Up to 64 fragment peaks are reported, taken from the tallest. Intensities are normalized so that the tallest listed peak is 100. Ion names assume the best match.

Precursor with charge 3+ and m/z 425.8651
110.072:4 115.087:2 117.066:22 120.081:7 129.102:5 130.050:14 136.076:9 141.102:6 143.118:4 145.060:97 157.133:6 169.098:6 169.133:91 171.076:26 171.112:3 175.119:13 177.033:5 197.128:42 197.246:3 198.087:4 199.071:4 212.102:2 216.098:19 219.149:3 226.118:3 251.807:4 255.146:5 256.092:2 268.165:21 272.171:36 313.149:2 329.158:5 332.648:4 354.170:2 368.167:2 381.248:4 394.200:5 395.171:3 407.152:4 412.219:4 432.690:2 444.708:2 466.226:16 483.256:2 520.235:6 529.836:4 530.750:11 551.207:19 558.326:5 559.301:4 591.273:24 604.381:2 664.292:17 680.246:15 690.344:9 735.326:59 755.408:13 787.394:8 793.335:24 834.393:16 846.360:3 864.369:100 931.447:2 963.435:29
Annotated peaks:
175.119,y1
272.171,y2
680.246,y3
793.335,y4
864.369,y5
432.690,y5^2
963.435,y6
530.750,y7^2
354.170,y7^3
145.060,b2
216.098,b3
313.149,b4
412.219,b5
483.256,b6
255.146,y2-NH3
198.087,b3-H2O
117.066,a2
141.102,internal AP-CO
143.118,internal VA-CO
169.098,internal AP
169.133,internal PV-CO
171.112,internal VA
197.128,internal PV
226.118,internal GAP
268.165,internal APV
381.248,internal PVAL
Putative peptide: SGAPVALC(+305.07)PR [0.90]
Chemical formula: C51H86N16O18S2; Error: -1.0 ppm; Bond coverage: 8 of 9; Protein's organism: Sordaria macrospora; Observed mass: 1274.573 Da; Order taken from the database: S1-G2

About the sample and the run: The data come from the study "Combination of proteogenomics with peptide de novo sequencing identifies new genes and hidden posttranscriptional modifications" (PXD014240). Organism: Sordaria macrospora. Conditions of this sample: strain: R19027 (wild type); genotype: wild type; genome: PRJNA391581; material: mycelium; time: 7 days; medium: BMM liquid medium; method: trypsin digestion, pH 8. Peptides were produced with trypsin as the protease.